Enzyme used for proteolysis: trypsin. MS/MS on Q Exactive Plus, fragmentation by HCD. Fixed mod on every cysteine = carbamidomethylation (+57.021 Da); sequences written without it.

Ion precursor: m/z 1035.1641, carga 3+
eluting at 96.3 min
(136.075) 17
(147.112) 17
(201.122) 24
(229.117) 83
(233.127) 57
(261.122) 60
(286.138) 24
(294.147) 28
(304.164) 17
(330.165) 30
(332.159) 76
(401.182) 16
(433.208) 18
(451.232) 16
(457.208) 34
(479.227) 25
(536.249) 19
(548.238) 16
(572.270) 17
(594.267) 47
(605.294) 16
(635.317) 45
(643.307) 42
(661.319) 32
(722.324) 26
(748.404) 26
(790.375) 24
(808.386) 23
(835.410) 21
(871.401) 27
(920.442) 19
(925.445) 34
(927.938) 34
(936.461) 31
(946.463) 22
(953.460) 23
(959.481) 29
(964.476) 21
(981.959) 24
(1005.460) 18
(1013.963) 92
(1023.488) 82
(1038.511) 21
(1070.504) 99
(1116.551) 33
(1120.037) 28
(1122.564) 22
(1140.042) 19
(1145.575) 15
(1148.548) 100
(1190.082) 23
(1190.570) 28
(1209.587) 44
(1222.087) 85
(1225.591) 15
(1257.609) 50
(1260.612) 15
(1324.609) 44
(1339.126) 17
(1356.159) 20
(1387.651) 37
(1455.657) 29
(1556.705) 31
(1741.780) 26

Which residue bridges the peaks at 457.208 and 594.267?
Measured gap 137.059 versus residue mass 137.059: a match to histidine (H).

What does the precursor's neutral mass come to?
From (m/z − 1.00728) × 3 we get 3102.470 Da.

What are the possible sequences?
LDTPYAFGVIGDLGQTMDSVSTLQHYM(ox)K
ID confidence: confident, 99%
Not ruled out: -

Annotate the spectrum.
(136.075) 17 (immonium Y)
(147.112) 17 (y1)
(201.122) 24 (a2)
(229.117) 83 (b2)
(233.127) 57 (internal PY-CO)
(261.122) 60 (internal PY)
(286.138) 24 (internal IGD)
(294.147) 28 (y2)
(304.164) 17 (internal FGV)
(330.165) 30 (b3)
(332.159) 76 (internal PYA)
(401.182) 16 (unknown)
(433.208) 18 (internal TPYA)
(451.232) 16 (unknown)
(457.208) 34 (y3)
(479.227) 25 (internal PYAF)
(536.249) 19 (internal PYAFG)
(548.238) 16 (unknown)
(572.270) 17 (b5-H2O)
(594.267) 47 (y4)
(605.294) 16 (y10++)
(635.317) 45 (internal PYAFGV)
(643.307) 42 (b6-H2O)
(661.319) 32 (b6)
(722.324) 26 (y5)
(748.404) 26 (unknown)
(790.375) 24 (b7-H2O)
(808.386) 23 (b7)
(835.410) 21 (y6)
(871.401) 27 (y15++)
(920.442) 19 (unknown)
(925.445) 34 (y25+++)
(927.938) 34 (y16++)
(936.461) 31 (y7)
(946.463) 22 (b9-H2O)
(953.460) 23 (unknown)
(959.481) 29 (unknown)
(964.476) 21 (b9)
(981.959) 24 (y18-CH4SO++)
(1005.460) 18 (y18-NH3++)
(1013.963) 92 (y18++)
(1023.488) 82 (y8)
(1038.511) 21 (y19-CH4SO++)
(1070.504) 99 (y19++)
(1116.551) 33 (y21-CH4SO++)
(1120.037) 28 (y20++)
(1122.564) 22 (y9)
(1140.042) 19 (y21-NH3++)
(1145.575) 15 (unknown)
(1148.548) 100 (y21++)
(1190.082) 23 (y22-CH4SO++)
(1190.570) 28 (unknown)
(1209.587) 44 (y10)
(1222.087) 85 (y22++)
(1225.591) 15 (unknown)
(1257.609) 50 (y23++)
(1260.612) 15 (y11-CH4SO)
(1324.609) 44 (y11)
(1339.126) 17 (y24++)
(1356.159) 20 (unknown)
(1387.651) 37 (y25++)
(1455.657) 29 (y12)
(1556.705) 31 (y13)
(1741.780) 26 (y15)